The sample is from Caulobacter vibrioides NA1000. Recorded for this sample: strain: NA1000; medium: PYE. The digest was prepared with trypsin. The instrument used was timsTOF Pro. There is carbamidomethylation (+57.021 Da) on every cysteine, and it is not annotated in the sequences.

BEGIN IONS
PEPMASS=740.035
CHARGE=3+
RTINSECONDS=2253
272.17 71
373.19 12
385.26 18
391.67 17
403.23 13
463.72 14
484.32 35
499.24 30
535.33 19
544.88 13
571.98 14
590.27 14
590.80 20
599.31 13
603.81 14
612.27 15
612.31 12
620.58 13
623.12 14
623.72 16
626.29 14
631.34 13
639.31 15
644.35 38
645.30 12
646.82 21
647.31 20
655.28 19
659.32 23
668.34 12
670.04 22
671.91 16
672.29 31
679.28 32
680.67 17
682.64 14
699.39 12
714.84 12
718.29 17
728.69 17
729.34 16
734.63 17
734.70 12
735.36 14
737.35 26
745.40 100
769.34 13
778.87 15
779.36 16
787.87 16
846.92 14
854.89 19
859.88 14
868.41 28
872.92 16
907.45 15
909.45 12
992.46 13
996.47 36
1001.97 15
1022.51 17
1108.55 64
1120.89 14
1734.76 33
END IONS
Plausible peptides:
* AKQDGGDPVQLSNYTCVIPR - 0.99
Theoretical neutral mass: 2217.0848 Da | Matched intensity: 41% | Backbone bonds with an ion: 10 of 19 | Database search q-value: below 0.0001
Fragment assignments:
272.17	y2
373.19	int. CVI
385.26	y3
484.32	y4
644.35	y5
646.82	b13-H2O^2
647.31	b13-NH3^2
672.29	b7
737.35	b14^2
745.40	y6
769.34	b8
778.87	b15-H2O^2
779.36	b15-NH3^2
787.87	b15^2
868.41	b9
996.47	b10
1022.51	y8
1734.76	b16